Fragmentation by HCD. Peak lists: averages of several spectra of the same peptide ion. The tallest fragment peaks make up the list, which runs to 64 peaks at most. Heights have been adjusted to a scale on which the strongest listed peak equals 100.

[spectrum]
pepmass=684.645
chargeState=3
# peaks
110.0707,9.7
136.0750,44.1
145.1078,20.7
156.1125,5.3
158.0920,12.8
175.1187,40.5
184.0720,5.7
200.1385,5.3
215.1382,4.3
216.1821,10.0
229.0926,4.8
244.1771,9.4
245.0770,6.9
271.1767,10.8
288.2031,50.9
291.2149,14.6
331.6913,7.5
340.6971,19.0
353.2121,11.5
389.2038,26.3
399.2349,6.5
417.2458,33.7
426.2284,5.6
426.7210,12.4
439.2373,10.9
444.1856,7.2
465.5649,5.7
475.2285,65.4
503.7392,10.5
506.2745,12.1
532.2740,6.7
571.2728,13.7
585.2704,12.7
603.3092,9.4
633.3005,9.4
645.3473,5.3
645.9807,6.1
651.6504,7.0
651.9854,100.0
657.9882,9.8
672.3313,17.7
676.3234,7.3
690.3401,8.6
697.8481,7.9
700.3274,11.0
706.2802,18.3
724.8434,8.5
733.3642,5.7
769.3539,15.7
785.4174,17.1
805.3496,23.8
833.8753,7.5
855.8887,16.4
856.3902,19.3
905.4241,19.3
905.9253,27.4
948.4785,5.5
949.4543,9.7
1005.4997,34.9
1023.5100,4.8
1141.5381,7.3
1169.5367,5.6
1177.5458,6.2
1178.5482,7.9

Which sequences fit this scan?
#1 [iTRAQ4plex]-VFDRDGDGYIS[Phospho]ADELR (prob. 99%)

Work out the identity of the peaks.
mz,ion
136.08,imm. Y
145.11,tag ion
158.09,y1-NH3
175.12,y1
216.18,a1
244.18,b1
245.08,int DE
271.18,y2-NH3
288.20,y2
331.69,b4 2+
389.20,b5 2+
399.23,y3-H2O
417.25,y3
444.19,int DRDG
475.23,b7 2+
503.74,b8 2+
506.27,b3
532.27,y4
585.27,b9 2+
603.31,y5
633.30,b10-NH3 2+
645.35,b4-NH3
651.99,p-H3PO4 3+
672.33,y6-H3PO4
676.32,b11-H3PO4 2+
724.84,y13-H3PO4 2+
769.35,b13-H3PO4 2+
785.42,y7-H3PO4
833.88,b14-H3PO4 2+
855.89,y15-H3PO4 2+
856.39,y15-H3PO4 2+ 13C
948.48,y8-H3PO4
949.45,b7
1005.50,y9-H3PO4
1141.54,a9
1169.54,b9
1177.55,y11-H3PO4
1178.55,y11-H3PO4 13C

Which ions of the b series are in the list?
b1, b3, b4, b5, b7, b8 and b9.

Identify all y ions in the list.
y1, y2, y3, y4 and y5.

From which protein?
Calmodulin (CAM, P62203), residues 92 to 107.

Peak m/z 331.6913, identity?
The ion observed at m/z 331.6913 is b4 2+. It represents the first 4 residues (VFDR), charge 2+.